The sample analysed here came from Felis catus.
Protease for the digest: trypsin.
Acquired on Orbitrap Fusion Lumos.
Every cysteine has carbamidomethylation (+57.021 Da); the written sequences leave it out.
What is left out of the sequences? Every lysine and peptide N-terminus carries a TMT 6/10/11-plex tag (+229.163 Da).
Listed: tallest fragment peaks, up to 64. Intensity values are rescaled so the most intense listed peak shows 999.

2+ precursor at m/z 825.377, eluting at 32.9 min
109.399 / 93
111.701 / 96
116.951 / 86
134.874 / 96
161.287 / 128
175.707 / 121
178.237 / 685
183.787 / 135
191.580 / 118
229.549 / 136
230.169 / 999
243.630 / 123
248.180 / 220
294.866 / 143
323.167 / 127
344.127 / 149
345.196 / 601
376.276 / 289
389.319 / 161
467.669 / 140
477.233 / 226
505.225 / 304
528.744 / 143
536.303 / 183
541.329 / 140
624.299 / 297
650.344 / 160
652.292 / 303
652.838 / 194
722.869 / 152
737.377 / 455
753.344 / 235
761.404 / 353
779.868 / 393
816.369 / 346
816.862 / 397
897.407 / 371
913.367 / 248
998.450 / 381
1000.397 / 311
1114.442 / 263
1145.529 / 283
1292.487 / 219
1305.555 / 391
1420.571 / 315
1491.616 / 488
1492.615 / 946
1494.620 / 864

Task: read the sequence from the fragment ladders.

Given a precursor m/z of 825.377 and a charge of 2+, the neutral mass equals 1648.739 Da.

y series, reading in from the C-terminus, initial value water plus a proton (19.018):
y1 376.276: +357.258 = K(+229.16)
y2 536.303: +160.027 = C(+57.02)
y3 650.344: +114.041 = N
y4 737.377: +87.033 = S
y5 897.407: +160.030 = C(+57.02)
y6 998.450: +101.043 = T
y7 1145.529: +147.079 = F
y8 1305.555: +160.026 = C(+57.02)
MH+ minus the last y ion: 344.19 = D with the terminal +229.16

b series | from N-terminus | start H+ (1.007):
b1 345.196: +344.189 = D with the terminal +229.16
b2 505.225: +160.029 = C(+57.02)
b3 652.292: +147.067 = F
b4 753.344: +101.052 = T
b5 913.367: +160.023 = C(+57.02)
b6 1000.397: +87.030 = S
b7 1114.442: +114.045 = N
Final b -> MH+ less water: 517.29 = a gap that could be C(+57.02) + K(+229.16)

The assignment is DCFTCSNCK, and calculation gives its mass as 1648.741 Da.

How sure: 99%
Fragment matches:
230.169  whole tag
345.196  b1
376.276  y1
477.233  a2
505.225  b2
536.303  y2
624.299  a3
650.344  y3
652.292  b3
737.377  y4
753.344  b4
816.369  prec-H2O^2
816.862  prec-NH3^2
897.407  y5
913.367  b5
998.450  y6
1000.397  b6
1114.442  b7
1145.529  y7
1305.555  y8